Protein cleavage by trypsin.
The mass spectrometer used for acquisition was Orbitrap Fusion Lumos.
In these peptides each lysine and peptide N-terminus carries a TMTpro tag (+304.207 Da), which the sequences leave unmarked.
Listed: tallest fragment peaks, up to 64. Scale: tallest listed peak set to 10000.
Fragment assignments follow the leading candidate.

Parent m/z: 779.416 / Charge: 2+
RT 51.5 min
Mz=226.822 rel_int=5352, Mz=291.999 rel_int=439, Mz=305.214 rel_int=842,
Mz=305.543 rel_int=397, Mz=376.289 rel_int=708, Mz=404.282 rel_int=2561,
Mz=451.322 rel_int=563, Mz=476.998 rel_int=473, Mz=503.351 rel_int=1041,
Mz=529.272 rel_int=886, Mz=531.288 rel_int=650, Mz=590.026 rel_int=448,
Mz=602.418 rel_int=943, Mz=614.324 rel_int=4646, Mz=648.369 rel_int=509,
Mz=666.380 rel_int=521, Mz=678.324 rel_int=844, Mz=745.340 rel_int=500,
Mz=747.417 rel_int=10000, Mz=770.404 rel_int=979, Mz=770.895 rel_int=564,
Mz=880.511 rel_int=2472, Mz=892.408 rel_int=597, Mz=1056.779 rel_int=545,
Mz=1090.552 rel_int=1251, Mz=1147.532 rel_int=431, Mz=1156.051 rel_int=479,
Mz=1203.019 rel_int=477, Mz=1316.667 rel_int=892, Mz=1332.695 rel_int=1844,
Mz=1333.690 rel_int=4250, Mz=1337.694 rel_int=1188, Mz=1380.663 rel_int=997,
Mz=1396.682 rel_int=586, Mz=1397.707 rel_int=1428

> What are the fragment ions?
531.288 -> y5 | 678.324 -> y6 | 404.282 -> b1 | 503.351 -> b2 | 602.418 -> b3 | 880.511 -> b5 | 614.324 -> y6-CH4SO | 1090.552 -> y10-CH4SO | 376.289 -> a1 | 747.417 -> p-CH4SO²⁺ | 770.404 -> p-H2O²⁺ | 305.214 -> intact tag

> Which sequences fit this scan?
  VVVYDM(ox)PGTTR, probability 99%

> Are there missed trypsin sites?
There are none.

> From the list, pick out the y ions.
y5 and y6.

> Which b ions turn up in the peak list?
b1, b2, b3 and b5.